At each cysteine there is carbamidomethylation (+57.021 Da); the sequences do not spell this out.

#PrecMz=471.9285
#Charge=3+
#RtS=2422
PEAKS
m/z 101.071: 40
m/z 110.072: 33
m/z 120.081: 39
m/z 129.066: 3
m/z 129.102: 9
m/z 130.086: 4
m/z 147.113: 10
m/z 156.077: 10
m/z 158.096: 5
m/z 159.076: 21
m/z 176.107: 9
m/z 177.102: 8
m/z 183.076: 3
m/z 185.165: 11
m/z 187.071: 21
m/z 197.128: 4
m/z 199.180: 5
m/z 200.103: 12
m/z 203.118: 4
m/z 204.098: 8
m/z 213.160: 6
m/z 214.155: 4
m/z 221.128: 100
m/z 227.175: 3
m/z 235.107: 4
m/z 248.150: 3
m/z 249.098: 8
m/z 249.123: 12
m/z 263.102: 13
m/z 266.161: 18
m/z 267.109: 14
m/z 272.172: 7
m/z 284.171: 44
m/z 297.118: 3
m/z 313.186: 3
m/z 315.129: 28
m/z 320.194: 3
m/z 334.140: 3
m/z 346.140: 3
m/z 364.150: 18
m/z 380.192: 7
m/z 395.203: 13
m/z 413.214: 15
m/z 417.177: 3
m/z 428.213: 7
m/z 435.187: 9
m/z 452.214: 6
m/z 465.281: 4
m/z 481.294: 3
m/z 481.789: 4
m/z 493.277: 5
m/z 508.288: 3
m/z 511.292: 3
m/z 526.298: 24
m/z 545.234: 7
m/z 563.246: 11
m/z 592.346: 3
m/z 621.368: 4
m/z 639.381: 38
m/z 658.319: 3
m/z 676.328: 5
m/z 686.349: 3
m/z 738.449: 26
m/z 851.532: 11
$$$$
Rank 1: TFDAQIVIIEHK (99%)
PTMs: none
Formula: C65H104N16O19
Monoisotopic mass: 1412.7664 Da
Precursor error: -1.9 ppm
Bonds covered: 10 of 11
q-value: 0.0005
Protein: Eukaryotic peptide chain release factor GTP-binding subunit ERF3A (GSPT1, P15170)
Residues: 392-403
Labelled peaks: imm Q 101.07, imm H 110.07, imm F 120.08, y1-H2O 129.10, y1-NH3 130.09, y1 147.11, internal-DA-CO 159.08, internal-IV-CO 185.17, internal-DA 187.07, internal-II-CO 199.18, internal-AQ 200.10, internal-IV 213.16, a2 221.13, internal-II 227.18, internal-FD-CO 235.11, internal-EH-H2O 249.10, b2 249.12, internal-FD 263.10, y2-H2O 266.16, internal-EH 267.11, y2 284.17, internal-AQI 313.19, internal-DAQ 315.13, y5^2+ 320.19, internal-FDA 334.14, b3-H2O 346.14, b3 364.15, internal-IEH 380.19, y3-H2O 395.20, y3 413.21, b4-H2O 417.18, internal-DAQI 428.21, b4 435.19, y8-H2O^2+ 481.29, y8-NH3^2+ 481.79, internal-IIEH 493.28, y4-H2O 508.29, y4 526.30, b5-H2O 545.23, b5 563.25, y5-H2O 621.37, y5 639.38, b6-H2O 658.32, b6 676.33, y6 738.45, y7 851.53

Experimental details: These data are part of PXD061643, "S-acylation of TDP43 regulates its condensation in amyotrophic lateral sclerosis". The sample was prepared from Homo sapiens. The study examines how S-acylation of TDP43 at Cys244 affects its interactions and condensation in ALS. TurboID proximity labelling in SH-SY5Y cells compared wild-type TDP43 with the S-acylation-deficient C244A mutant and a control vector, followed by streptavidin pull-down and proteomics. SH-SY5Y cells expressing TurboID-TDP43-Flag, its C244A mutant, or a control vector were incubated with 50 µM biotin for 16 h. Cells were lysed in RIPA or urea buffer, biotinylated proteins were pulled down with streptavidin beads, and samples were analysed on a Q Exactive. The sample: strain: SH-SY5Y; material: cells; genotype: TurboID-TDP43 wild type; extract: streptavidin pull-down. Protease: trypsin. Instrument and fragmentation method: Q Exactive, HCD.